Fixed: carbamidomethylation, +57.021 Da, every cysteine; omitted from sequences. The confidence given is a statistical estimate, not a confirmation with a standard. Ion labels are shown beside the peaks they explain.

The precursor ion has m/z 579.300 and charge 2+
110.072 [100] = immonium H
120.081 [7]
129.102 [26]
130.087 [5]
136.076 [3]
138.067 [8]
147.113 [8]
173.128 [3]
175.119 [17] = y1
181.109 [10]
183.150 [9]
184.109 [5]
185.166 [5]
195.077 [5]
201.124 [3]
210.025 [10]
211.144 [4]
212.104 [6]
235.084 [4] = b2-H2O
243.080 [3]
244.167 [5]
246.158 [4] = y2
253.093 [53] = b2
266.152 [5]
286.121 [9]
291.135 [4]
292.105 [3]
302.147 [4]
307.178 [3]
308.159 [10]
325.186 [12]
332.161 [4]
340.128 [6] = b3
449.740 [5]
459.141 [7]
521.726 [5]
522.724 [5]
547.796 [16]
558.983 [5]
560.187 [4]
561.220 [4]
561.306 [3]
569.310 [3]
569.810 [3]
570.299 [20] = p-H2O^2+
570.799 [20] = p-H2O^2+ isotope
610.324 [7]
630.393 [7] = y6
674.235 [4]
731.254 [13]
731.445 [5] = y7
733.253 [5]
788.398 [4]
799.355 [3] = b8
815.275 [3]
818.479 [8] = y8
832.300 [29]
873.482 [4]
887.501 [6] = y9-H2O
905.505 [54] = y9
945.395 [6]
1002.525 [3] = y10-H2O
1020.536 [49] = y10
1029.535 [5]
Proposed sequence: HDSSTSALIAR [0.99]
Mods: none
Chemical formula: C47H80N16O18
Calculated monoisotopic mass: 1156.5836 Da
Intensity explained: 53%
Cleavages seen: 8 of 10
Organism: Burkholderia thailandensis
Observed mass: 1156.585 Da

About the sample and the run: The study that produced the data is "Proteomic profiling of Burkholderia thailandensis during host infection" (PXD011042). The study's record names Homo sapiens and Burkholderia thailandensis. The study applies BONCAT labelling (azidonorleucine incorporated through an engineered methionyl-tRNA synthetase, then biotin click chemistry and streptavidin enrichment) to Burkholderia thailandensis. It profiles the bacterial proteome during infection of A549 human lung epithelial cells and compares it with bacterial monoculture in LB. Input lysates and enriched eluates were analysed, with three biological replicates per condition for the quantitative comparison. The sample: extract: total lysate (input); fraction: gel band 10. The sample was digested using trypsin. Instrument | Q Exactive.